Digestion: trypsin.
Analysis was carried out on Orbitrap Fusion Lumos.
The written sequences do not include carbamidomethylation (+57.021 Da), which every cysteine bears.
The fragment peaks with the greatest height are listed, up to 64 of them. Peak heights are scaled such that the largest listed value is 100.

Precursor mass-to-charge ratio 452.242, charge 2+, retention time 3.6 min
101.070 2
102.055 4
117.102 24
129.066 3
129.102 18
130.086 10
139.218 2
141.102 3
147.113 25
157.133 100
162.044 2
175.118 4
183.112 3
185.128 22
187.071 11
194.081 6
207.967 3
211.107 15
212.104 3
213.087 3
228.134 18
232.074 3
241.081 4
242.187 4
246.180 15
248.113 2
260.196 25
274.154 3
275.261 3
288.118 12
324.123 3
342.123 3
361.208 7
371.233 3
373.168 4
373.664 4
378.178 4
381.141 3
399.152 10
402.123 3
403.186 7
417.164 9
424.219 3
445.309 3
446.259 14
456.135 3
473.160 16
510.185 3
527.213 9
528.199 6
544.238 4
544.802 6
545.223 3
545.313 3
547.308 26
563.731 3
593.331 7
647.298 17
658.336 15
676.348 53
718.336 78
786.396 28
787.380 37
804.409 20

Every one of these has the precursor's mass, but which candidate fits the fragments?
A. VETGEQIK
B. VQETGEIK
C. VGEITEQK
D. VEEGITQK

Choice B (VQETGEIK). How many b and y ions does each candidate match? 3 for A, 8 for B, 2 for C and 2 for D.

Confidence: 99%
What each peak is: 101.070 imm. Q, 102.055 imm. E, 129.102 y1-H2O, 130.086 y1-NH3, 147.113 y1, 211.107 b2-NH3, 228.134 b2, 242.187 y2-H2O, 260.196 y2, 274.154 y5^2+, 288.118 ETG internal, 446.259 y4, 547.308 y5, 658.336 y6-H2O, 676.348 y6, 786.396 y7-H2O, 787.380 y7-NH3, 804.409 y7